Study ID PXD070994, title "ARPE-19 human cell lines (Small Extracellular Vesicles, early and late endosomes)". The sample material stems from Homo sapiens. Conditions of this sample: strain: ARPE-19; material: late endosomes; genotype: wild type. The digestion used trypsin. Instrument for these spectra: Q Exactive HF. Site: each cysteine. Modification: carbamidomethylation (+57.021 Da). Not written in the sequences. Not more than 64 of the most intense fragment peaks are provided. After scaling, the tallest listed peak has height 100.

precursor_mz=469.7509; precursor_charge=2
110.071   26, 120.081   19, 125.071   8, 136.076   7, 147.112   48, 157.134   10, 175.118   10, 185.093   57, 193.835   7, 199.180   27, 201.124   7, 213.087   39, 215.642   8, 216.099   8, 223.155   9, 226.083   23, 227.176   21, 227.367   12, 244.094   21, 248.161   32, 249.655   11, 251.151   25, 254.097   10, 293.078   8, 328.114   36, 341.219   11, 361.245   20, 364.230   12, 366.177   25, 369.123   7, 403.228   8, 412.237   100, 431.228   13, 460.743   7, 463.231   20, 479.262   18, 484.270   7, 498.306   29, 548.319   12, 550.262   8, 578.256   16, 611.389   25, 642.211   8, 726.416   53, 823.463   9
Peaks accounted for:
m/z 147.11: y_1 +K
m/z 248.16: y_2 +T
m/z 361.25: y_3 +L
m/z 498.31: y_4 +H
m/z 249.66: y_4²⁺
m/z 611.39: y_5 +L
m/z 726.42: y_6 +D
m/z 823.46: y_7 +P
m/z 412.24: y_7²⁺
m/z 213.09: b_2 +DP
m/z 328.11: b_3 +D
m/z 578.26: b_5 +LH
m/z 403.23: y_7-H2O²⁺
m/z 185.09: a_2
m/z 550.26: a_5
m/z 460.74: precursor-H2O²⁺
m/z 223.16: LH-CO internal
m/z 251.15: LH internal
m/z 366.18: DLH internal
m/z 463.23: PDLH internal
m/z 479.26: DLHL internal
m/z 110.07: H immonium
Interpretation: DPDLHLTK
Reliability: 0.99
Error: +0.4 ppm; Bonds covered: 7 of 7; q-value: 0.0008; Source protein: Solute carrier family 2, facilitated glucose transporter member 6 (SLC2A6, Q9UGQ3); Location: 71-78; Taxon: Homo sapiens